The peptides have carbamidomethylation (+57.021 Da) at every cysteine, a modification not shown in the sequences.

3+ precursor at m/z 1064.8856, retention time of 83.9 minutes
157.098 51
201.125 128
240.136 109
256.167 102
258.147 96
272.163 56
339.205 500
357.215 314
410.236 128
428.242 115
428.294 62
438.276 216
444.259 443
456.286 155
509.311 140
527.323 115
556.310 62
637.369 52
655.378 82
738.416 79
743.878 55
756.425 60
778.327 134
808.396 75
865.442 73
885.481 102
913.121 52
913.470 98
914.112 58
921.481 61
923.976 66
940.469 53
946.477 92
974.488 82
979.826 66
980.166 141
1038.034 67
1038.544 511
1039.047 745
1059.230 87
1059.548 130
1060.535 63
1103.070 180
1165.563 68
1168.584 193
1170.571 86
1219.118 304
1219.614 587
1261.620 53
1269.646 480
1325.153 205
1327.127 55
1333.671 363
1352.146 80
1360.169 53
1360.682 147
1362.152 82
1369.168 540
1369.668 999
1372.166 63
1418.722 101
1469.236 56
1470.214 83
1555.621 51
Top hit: VGVTVAQTTMEPHLLEACVRDVLNDTAPR - 99%
Error: +8.8 ppm | Share of listed intensity explained: 81% | Backbone bonds with an ion: 15 of 28 | Organism: Homo sapiens
Explained peaks: 157.098 is b2; 201.125 is VT internal; 240.136 is GVT-H2O internal; 256.167 is b3; 258.147 is GVT internal; 272.163 is TVA internal; 339.205 is b4-H2O; 357.215 is b4; 438.276 is b5-H2O; 444.259 is y4; 456.286 is b5; 509.311 is b6-H2O; 527.323 is b6; 637.369 is b7-H2O; 655.378 is b7; 738.416 is b8-H2O; 743.878 is y13²⁺; 756.425 is b8; 808.396 is y14²⁺; 885.481 is y8; 921.481 is y16²⁺; 979.826 is y26³⁺; 980.166 is y26³⁺+i; 1038.544 is y18²⁺; 1039.047 is y18²⁺+i; 1103.070 is y19²⁺; 1168.584 is y20²⁺; 1219.118 is y21²⁺; 1219.614 is y21²⁺+i; 1269.646 is y22²⁺; 1325.153 is y23-NH3²⁺; 1333.671 is y23²⁺; 1360.169 is y24-H2O²⁺; 1360.682 is y24-NH3²⁺; 1369.168 is y24²⁺; 1369.668 is y24²⁺+i; 1418.722 is y25²⁺; 1469.236 is y26²⁺

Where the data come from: This one is from Homo sapiens. Recorded for this sample: extract: whole proteome; method: triplex SILAC (light/medium/heavy), basic reversed-phase fractionation, Q Exactive; silac mix: light DMSO, medium lenalidomide 1 uM, heavy lenalidomide 10 uM; fraction: 18. Enzymatic digestion was performed using trypsin. MS2 fragmentation method: HCD.